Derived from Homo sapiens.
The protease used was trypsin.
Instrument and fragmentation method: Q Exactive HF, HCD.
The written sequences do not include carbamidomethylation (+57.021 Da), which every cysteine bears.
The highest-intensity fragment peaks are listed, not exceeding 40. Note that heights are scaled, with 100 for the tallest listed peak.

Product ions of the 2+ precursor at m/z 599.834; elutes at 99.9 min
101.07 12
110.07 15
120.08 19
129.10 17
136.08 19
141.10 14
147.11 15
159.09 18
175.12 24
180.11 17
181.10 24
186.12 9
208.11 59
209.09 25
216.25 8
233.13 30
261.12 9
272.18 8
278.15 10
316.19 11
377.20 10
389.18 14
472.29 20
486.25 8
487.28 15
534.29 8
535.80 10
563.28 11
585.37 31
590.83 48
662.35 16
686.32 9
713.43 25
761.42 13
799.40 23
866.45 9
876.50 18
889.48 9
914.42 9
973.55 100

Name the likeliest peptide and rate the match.
QPPYQLRPSL
Probability correct: 99%

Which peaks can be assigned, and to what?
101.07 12 a1
110.07 15 none
120.08 19 none
129.10 17 none
136.08 19 immonium Y
141.10 14 none
147.11 15 none
159.09 18 none
175.12 24 none
180.11 17 none
181.10 24 none
186.12 9 none
208.11 59 b2-H2O
209.09 25 b2-NH3
216.25 8 none
233.13 30 int PY-CO
261.12 9 int PY
272.18 8 none
278.15 10 none
316.19 11 y3
377.20 10 none
389.18 14 int PYQ
472.29 20 y4
486.25 8 none
487.28 15 y8++
534.29 8 b9++
535.80 10 y9++
563.28 11 none
585.37 31 y5
590.83 48 prec-H2O++
662.35 16 none
686.32 9 none
713.43 25 y6
761.42 13 none
799.40 23 none
866.45 9 b7-NH3
876.50 18 y7
889.48 9 none
914.42 9 none
973.55 100 y8

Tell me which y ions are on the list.
y3, y4, y5, y6, y7, y8 and y9.

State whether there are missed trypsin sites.
Zero missed sites.

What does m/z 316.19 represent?
m/z 316.19 is y3: the last 3 residues (PSL), charge 1+.